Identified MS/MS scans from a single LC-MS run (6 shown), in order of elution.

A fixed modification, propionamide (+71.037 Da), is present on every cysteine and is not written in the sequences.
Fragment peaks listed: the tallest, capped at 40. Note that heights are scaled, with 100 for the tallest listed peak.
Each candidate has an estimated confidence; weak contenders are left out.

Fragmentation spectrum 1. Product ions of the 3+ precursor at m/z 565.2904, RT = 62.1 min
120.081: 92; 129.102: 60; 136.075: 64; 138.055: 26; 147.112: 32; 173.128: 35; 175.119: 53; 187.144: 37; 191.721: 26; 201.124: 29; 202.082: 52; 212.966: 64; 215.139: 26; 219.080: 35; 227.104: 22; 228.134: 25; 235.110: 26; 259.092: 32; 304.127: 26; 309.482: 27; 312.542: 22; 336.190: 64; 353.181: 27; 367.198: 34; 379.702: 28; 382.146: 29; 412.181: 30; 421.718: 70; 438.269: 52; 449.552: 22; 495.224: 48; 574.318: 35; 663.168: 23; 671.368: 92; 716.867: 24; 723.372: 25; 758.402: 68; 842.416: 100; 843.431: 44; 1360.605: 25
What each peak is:
y1 +K 147.112
y5 574.318
y6 +P 671.368
y6 2+ 336.190
y7 +S 758.402
y7 2+ 379.702
b2 +AM[+15.9949] 219.080
b3 +Y 382.146
b4 +L 495.224
y1-H2O 129.102
PADQ internal 412.181
immonium Y 136.075
Leading candidate: AM[+15.9949]YLPETLSPADQLK selected as M+1, confident, 99%
Calculated monoisotopic mass: 1691.8440 Da

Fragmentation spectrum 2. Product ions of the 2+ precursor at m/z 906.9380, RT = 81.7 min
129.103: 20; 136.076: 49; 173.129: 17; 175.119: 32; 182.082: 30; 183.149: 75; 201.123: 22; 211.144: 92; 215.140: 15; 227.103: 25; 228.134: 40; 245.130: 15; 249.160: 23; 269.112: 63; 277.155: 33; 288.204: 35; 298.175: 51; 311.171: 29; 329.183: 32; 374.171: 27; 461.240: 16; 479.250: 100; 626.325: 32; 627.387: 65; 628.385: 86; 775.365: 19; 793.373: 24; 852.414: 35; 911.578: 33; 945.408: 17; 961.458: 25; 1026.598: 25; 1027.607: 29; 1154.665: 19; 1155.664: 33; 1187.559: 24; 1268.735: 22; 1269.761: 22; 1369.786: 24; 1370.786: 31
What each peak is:
y1 +Y 182.082
y2 +S 269.112
y4 +PL 479.250
y5 +F 626.325
y7 +PE 852.414
b2 +YI 277.155
b7 793.373
b9 +PA 961.458
b11 +PE 1187.559
y4-H2O 461.240
b7-H2O 775.365
a2 249.160
PLS internal 298.175
PEF internal 374.171
immonium Y 136.076
Leading candidate: YILSDNSPAPEFPLSY, probable, 90%
Calculated monoisotopic mass: 1811.8618 Da

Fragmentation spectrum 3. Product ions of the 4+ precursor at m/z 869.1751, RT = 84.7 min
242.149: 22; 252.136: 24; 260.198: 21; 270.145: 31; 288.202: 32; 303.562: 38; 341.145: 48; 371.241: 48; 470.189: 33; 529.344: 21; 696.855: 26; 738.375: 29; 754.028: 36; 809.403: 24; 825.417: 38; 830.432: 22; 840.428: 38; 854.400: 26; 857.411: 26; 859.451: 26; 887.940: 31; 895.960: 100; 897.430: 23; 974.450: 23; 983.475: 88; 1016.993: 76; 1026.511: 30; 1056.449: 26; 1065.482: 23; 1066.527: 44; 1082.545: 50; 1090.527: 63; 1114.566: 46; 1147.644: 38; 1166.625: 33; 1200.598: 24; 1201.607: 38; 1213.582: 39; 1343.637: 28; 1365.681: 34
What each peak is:
y2 +LK 260.198
y5 +EWY 738.375
y6 +S 825.417
y8 +SA 983.475
y9 +V 1082.545
y10 +M 1213.582
b12 2+ 696.855
b16 2+ 895.960
QPD internal 341.145
Leading candidate: LPSCSLEIIDHIVGNQPDQEMVSASEWYLK selected as M+1, probable, 85%
Calculated monoisotopic mass: 3471.6690 Da

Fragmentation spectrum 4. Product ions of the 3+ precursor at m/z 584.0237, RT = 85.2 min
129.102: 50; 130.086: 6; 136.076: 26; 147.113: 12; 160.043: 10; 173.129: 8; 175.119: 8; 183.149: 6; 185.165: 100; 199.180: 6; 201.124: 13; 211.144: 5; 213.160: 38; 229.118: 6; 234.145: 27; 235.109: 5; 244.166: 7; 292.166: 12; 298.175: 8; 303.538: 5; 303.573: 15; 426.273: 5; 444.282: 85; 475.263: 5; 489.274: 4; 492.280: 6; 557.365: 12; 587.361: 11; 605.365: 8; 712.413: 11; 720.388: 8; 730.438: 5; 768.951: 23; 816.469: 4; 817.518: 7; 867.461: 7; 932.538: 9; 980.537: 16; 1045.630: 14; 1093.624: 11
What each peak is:
y1 +K 147.113
y2 +S 234.145
y4 +PL 444.282
y5 +I 557.365
y9 1045.630
y10 2+ +K 587.361
y12 2+ +SY 712.413
y13 2+ +L 768.951
b2 +VI 213.160
b7 817.518
b8 +D 932.538
y1-H2O 129.102
y1-NH3 130.086
y4-H2O 426.273
a2 185.165
LS-CO internal 173.129
IP-CO internal 183.149
LS internal 201.124
IP internal 211.144
LD internal 229.118
YK internal 292.166
PLS internal 298.175
LDFL internal 489.274
LSYK internal 492.280
immonium Y 136.076
Leading candidate: VILSYKLDFLIPLSK selected as M+1, confident, 99%
Calculated monoisotopic mass: 1748.0488 Da

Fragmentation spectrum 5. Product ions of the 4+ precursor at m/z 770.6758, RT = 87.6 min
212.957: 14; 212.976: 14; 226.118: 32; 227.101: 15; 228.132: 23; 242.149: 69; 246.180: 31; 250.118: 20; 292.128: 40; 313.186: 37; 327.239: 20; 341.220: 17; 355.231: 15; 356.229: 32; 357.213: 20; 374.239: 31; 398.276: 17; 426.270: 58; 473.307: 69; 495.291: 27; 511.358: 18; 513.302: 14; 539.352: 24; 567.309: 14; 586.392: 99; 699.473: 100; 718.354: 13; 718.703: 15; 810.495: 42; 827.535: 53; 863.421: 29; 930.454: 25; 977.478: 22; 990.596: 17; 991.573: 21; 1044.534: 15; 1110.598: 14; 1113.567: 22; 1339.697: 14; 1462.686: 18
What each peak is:
y2 +VK 246.180
y3 +Q 374.239
y4 +V 473.307
y5 +L 586.392
y6 +L 699.473
y7 +Q 827.535
y8 +Y 990.596
b3 +LGA 242.149
b4 +L 355.231
b5 +A 426.270
b6 +L 539.352
b21 2+ 1044.534
y3-H2O 356.229
y3-NH3 357.213
a4 327.239
a5 398.276
a6 511.358
PE internal 227.101
VQ internal 228.132
YQ internal 292.128
GALA internal 313.186
LVQ internal 341.220
Leading candidate: LGALALSPEGSTSLEKALEGYYQLLVQVK selected as M+2, probable, 90%
Calculated monoisotopic mass: 3076.6696 Da

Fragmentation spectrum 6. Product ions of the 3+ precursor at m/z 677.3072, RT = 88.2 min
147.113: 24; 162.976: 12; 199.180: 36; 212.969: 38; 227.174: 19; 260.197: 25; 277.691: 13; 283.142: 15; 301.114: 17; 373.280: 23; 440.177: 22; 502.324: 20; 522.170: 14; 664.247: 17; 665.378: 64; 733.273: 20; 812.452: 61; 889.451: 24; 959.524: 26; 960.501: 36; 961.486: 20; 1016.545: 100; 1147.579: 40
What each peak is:
y1 +K 147.113
y2 +L 260.197
y3 +L 373.280
y4 +E 502.324
y5 +Y 665.378
y6 +F 812.452
y7 +F 959.524
y8 +G 1016.545
y9 +M 1147.579
b7 664.247
b8-H2O 733.273
LL-CO internal 199.180
LL internal 227.174
GGEG internal 301.114
Leading candidate: YGGEGAESMMGFFYELLK selected as M+1, confident, 99%
Calculated monoisotopic mass: 2027.9009 Da

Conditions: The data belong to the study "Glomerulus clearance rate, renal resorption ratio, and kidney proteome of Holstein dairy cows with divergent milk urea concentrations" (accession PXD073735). The sample under study is from Bos taurus. Recorded for this sample: strain: German Holstein; material: kidney cortex and medulla; medium: total mixed ration, 15% crude protein. Digestion of the proteins employed trypsin. These spectra were measured on Q Exactive HF.